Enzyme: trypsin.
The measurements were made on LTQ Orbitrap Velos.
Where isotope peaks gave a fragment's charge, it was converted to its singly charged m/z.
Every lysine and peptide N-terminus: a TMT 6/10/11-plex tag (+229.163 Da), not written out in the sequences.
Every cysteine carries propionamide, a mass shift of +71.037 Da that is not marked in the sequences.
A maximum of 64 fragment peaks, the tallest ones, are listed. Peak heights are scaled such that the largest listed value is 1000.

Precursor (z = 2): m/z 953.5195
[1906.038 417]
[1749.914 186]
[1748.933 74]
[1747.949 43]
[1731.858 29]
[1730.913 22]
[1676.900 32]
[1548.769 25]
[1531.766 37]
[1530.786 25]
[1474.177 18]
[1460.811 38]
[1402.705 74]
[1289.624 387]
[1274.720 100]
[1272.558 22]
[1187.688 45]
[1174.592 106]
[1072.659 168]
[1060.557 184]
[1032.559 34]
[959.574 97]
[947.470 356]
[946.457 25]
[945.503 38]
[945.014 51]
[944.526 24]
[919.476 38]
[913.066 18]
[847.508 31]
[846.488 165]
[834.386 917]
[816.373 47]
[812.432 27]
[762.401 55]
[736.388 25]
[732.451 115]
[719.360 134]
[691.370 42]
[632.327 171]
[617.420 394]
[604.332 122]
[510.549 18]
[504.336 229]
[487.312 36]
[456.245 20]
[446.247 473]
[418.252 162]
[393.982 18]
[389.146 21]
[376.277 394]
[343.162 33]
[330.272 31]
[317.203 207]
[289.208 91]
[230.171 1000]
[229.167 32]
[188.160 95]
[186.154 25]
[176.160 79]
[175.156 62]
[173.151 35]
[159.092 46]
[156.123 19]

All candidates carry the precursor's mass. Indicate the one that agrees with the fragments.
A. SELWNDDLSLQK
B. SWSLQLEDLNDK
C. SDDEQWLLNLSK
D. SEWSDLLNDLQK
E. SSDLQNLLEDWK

The answer is D. Count the b and y ions that match: 9 for A, 4 for B, 3 for C, 20 for D and 3 for E.

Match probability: 0.99
Explained peaks: imm W (159.092) | whole tag (230.171) | a1+ (289.208) | b1+ (317.203) | LND internal (343.162) | y1+ (376.277) | WSD internal (389.146) | a2+ (418.252) | b2+ (446.247) | DLLN internal (456.245) | y2-NH3+ (487.312) | y2+ (504.336) | a3+ (604.332) | y3+ (617.420) | b3+ (632.327) | b4+ (719.360) | y4+ (732.451) | b5-H2O+ (816.373) | b5+ (834.386) | y5+ (846.488) | a6+ (919.476) | prec-H2O++ (944.526) | prec-NH3++ (945.014) | b6+ (947.470) | y6+ (959.574) | a7+ (1032.559) | b7+ (1060.557) | y7+ (1072.659) | b8+ (1174.592) | y8+ (1187.688) | y9+ (1274.720) | b9+ (1289.624) | b10+ (1402.705) | y10+ (1460.811) | prec+ (1906.038)